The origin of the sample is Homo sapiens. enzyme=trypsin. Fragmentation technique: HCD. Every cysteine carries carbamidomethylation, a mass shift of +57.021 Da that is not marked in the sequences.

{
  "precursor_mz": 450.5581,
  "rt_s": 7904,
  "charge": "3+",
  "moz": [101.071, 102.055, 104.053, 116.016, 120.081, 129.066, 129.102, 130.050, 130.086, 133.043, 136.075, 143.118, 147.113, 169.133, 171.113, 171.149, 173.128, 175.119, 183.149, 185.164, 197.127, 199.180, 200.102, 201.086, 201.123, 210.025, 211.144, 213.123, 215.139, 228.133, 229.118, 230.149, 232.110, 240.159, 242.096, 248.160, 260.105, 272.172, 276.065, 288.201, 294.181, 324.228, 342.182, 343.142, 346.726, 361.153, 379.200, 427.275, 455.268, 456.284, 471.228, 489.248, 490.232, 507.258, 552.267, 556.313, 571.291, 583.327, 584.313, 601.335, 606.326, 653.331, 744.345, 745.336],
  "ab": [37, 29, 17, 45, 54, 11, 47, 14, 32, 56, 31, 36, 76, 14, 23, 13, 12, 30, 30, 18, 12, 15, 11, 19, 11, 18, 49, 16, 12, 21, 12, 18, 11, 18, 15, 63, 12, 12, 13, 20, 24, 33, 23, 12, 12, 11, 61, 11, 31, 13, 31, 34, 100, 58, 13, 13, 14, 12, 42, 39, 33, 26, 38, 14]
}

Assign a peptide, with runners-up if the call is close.
LPLMECVQMTK 0.98

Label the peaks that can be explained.
101.071 imm. Q; 102.055 imm. E; 104.053 imm. M; 129.102 y1-H2O; 130.086 y1-NH3; 133.043 imm. C(cam); 147.113 y1; 183.149 a2; 211.144 b2; 228.133 internal VQ; 230.149 y2-H2O; 232.110 internal CV-CO; 248.160 y2; 260.105 internal CV; 324.228 b3; 342.182 internal PLM; 343.142 internal QMT-H2O; 361.153 internal QMT; 379.200 y3; 427.275 a4; 455.268 b4; 471.228 internal PLME; 489.248 y4-H2O; 490.232 y4-NH3; 507.258 y4; 556.313 a5; 584.313 b5; 606.326 y5; 744.345 b6

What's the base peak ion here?
m/z 490.232 corresponds to y4-NH3, i.e. the last 4 residues (QMTK), charge 1+ after loss of ammonia.

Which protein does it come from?
ATP-dependent 6-phosphofructokinase, liver type (PFKL, P17858), residues 346 to 356.